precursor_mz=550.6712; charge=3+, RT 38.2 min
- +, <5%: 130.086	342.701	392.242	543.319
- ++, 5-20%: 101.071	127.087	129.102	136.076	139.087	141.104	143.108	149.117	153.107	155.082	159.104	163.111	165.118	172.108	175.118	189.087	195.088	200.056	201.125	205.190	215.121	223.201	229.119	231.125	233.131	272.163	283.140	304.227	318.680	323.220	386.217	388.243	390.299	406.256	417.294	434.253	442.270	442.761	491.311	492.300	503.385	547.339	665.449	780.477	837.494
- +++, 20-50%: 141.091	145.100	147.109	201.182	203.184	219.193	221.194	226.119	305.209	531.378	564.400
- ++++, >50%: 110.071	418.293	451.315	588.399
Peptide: [iTRAQ8plex]-ILGPQGN[Deamidated]TIK[iTRAQ8plex]
Estimated probability: 98%
Modifications: an iTRAQ 8-plex tag on the N-terminus, deamidation on N7 and an iTRAQ 8-plex tag on K10
Chemical formula: C60[13C]14H128N18[15N]2O21
Precursor mass error: -3.4 ppm
Bonds covered: 8 of 9
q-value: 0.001
Observed mass: 1648.992 Da
Stretches of unproven order: P4-Q5
Identified fragments: b1+ (418.293); y1+ (451.315); b3+ (588.399); tag ion (305.209); b2+ (531.378); y2+ (564.400); a1+ (390.299); y3+ (665.449); immonium Q (101.071); internal GPQ (283.140); y5+ (837.494); a2+ (503.385); y4+ (780.477)

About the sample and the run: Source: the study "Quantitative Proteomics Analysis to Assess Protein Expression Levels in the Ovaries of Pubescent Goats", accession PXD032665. Material from Capra hircus was analysed. Ovarian proteins extracted, trypsin digested, iTRAQ labelled and pooled; Easy-nLC 1200 C18 nano-LC (60 min gradient) coupled to Orbitrap Exploris 480, nano-ESI positive, data-dependent acquisition with HCD. Experimental condition: strain: Anhui white goat; material: ovary; itraq mix: prepubertal and pubertal ovaries. The digestion used trypsin.